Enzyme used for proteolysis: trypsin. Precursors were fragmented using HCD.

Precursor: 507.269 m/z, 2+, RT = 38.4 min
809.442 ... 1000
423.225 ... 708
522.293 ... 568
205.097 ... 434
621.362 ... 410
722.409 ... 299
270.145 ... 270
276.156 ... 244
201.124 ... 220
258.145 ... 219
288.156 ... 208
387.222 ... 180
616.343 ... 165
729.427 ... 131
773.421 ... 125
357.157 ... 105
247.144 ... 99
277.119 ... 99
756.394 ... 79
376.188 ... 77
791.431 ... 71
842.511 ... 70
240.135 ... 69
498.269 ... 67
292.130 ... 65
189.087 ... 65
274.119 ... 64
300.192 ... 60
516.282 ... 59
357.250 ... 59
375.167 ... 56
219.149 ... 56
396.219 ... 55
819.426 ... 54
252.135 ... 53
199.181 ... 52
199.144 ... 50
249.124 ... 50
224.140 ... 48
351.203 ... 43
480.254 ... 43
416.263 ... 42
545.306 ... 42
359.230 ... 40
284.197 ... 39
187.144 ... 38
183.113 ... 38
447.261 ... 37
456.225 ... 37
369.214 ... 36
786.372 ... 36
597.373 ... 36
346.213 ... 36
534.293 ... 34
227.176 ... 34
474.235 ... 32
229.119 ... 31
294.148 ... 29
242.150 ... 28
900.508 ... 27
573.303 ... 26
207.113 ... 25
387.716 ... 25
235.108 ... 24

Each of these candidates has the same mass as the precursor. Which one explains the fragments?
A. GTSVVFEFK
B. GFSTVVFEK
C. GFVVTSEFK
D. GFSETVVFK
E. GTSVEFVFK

Answer: B (GFSTVVFEK). Tally of matched b and y ions: 1 for A, 8 for B, 3 for C, 4 for D and 0 for E.

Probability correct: 99%
Assigned peaks:
  276.156 y2 +EK
  423.225 y3 +F
  522.293 y4 +V
  621.362 y5 +V
  722.409 y6 +T
  809.442 y7 +S
  205.097 b2 +GF
  292.130 b3 +S
  258.145 y2-H2O
  791.431 y7-H2O
  396.219 y7-H2O(2+)
  274.119 b3-H2O
  375.167 b4-H2O
  474.235 b5-H2O
  573.303 b6-H2O
  498.269 parent-H2O(2+)
  183.113 internal TV-H2O
  189.087 internal ST
  199.144 internal VV
  201.124 internal TV
  207.113 internal FS-CO
  219.149 internal VF-CO
  235.108 internal FS
  247.144 internal VF
  249.124 internal FE-CO
  270.145 internal STV-H2O
  277.119 internal FE
  288.156 internal STV
  300.192 internal TVV
  346.213 internal VVF
  376.188 internal VFE
  387.222 internal STVV
  447.261 internal TVVF